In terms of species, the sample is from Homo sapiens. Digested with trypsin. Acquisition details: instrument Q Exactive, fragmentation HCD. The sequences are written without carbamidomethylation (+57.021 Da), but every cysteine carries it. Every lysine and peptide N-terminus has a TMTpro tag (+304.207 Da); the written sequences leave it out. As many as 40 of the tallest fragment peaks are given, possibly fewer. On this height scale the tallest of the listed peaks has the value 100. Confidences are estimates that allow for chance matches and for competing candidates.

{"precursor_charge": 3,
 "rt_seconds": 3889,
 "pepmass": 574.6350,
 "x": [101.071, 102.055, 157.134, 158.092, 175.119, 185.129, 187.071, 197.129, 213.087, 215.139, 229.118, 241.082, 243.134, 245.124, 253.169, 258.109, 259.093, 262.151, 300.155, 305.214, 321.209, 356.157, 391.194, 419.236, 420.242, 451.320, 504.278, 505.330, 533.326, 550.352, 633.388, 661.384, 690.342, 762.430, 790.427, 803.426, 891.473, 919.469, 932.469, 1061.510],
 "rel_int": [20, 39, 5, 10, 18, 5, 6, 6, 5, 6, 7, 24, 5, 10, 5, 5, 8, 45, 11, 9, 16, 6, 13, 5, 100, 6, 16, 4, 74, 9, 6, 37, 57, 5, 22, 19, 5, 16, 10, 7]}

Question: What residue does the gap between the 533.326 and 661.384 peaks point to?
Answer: Observed 128.058, residue mass 128.059, matched to glutamine (Q).

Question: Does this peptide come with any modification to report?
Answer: Yes. Modification(s): deamidation on N1.

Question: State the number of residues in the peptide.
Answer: The peptide has 12 residues.

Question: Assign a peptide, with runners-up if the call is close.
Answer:
1. N[Deamidated]LQEEIDALESR | near certain

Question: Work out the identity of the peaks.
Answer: 175.12 is y1 | 262.15 is y2 | 391.19 is y3 | 504.28 is y4 | 690.34 is y6 | 803.43 is y7 | 932.47 is y8 | 1061.51 is y9 | 420.24 is b1 | 533.33 is b2 | 661.38 is b3 | 790.43 is b4 | 919.47 is b5 | 158.09 is y1-NH3 | 245.12 is y2-NH3 | 505.33 is a2 | 633.39 is a3 | 762.43 is a4 | 891.47 is a5 | 157.13 is int. AL-CO | 185.13 is int. AL | 187.07 is int. DA | 215.14 is int. EI-CO | 229.12 is int. ID | 241.08 is int. EE-H2O | 243.13 is int. EI | 258.11 is int. QE | 259.09 is int. EE | 300.16 is int. IDA | 101.07 is Q immonium | 102.06 is E immonium | 305.21 is intact tag

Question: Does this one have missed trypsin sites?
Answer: Missed cleavages: none.

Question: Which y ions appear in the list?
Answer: y1, y2, y3, y4, y6, y7, y8 and y9.

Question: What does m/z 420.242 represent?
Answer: The peak at m/z 420.242 comes from b1, that is, the first residue (N), charge 1+.